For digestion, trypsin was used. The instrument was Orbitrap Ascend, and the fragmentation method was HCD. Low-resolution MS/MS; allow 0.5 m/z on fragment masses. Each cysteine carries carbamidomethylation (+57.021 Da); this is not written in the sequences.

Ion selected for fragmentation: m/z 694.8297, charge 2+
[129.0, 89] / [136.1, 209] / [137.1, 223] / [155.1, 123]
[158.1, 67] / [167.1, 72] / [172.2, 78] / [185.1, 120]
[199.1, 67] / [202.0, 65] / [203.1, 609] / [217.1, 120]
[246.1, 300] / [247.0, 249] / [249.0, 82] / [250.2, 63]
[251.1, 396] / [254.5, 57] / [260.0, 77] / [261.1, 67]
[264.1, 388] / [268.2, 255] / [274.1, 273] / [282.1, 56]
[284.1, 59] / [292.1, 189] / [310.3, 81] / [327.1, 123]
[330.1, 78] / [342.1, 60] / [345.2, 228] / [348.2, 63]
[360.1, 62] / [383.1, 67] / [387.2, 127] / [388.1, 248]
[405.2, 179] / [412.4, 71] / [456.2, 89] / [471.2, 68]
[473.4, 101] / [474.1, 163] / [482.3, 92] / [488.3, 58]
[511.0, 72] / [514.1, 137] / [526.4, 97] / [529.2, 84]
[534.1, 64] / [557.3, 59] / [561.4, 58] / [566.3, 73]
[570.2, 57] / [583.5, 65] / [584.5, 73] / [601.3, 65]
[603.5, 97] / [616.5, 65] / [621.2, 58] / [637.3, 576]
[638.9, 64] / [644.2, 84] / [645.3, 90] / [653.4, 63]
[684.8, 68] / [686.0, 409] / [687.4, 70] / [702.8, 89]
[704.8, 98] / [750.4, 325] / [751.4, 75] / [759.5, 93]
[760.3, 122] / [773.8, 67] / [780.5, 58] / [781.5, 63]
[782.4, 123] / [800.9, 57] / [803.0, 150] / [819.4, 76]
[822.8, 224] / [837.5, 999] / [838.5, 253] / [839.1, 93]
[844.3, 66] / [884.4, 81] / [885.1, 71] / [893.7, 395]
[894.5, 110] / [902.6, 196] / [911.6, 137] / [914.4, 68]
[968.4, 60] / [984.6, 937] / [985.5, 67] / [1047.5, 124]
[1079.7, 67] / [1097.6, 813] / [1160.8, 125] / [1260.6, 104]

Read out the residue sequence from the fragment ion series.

The neutral mass is 1387.645 Da for the 2+ precursor at m/z 694.8297.

The y-ion series, read from the C-terminus, with a start of 19.018 (water plus a proton):
y ion 185.1: +166.1 = a gap, left open
y ion 345.2: +160.1 = C(+57.02)
y ion 474.1: +128.9 = E
y ion 637.3: +163.2 = Y
y ion 750.4: +113.1 = L/I
y ion 837.5: +87.1 = S
y ion 984.6: +147.1 = F
y ion 1097.6: +113.0 = L/I
y ion 1260.6: +163.0 = Y
From the last y ion to the whole peptide (MH+): 128.1 = K/Q

With a proton (1.007) as the starting point, the b ladder from the N-terminus reads:
b2 292.1: +291.1 = a gap that could be C(+57.02) + M, or K/Q + Y
b3 405.2: +113.1 = L/I

Result: (K/Q)YLFSLYEC<166.1>, incomplete where a mass is shown. L stands for leucine or isoleucine, which have the same mass.

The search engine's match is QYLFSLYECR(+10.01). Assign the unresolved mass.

The gap of 166.1 is R(+10.01), calculated 166.109.
Its calculated mass is 1387.647 Da, and the precursor gives 1387.645.

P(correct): 0.99
Fragment assignments:
| m/z | ion |
|---|---|
| 136.1 | imm(Y) |
| 167.1 | y1-H2O |
| 185.1 | y1 |
| 264.1 | a2 |
| 274.1 | b2-H2O |
| 292.1 | b2 |
| 345.2 | y2 |
| 387.2 | b3-H2O |
| 405.2 | b3 |
| 456.2 | y3-H2O |
| 474.1 | y3 |
| 621.2 | b5-H2O |
| 637.3 | y4 |
| 686.0 | precursor-H2O(2+) |
| 750.4 | y5 |
| 751.4 | y5 iso1 |
| 819.4 | y6-H2O |
| 837.5 | y6 |
| 838.5 | y6 iso1 |
| 984.6 | y7 |
| 985.5 | y7 iso1 |
| 1079.7 | y8-H2O |
| 1097.6 | y8 |
| 1260.6 | y9 |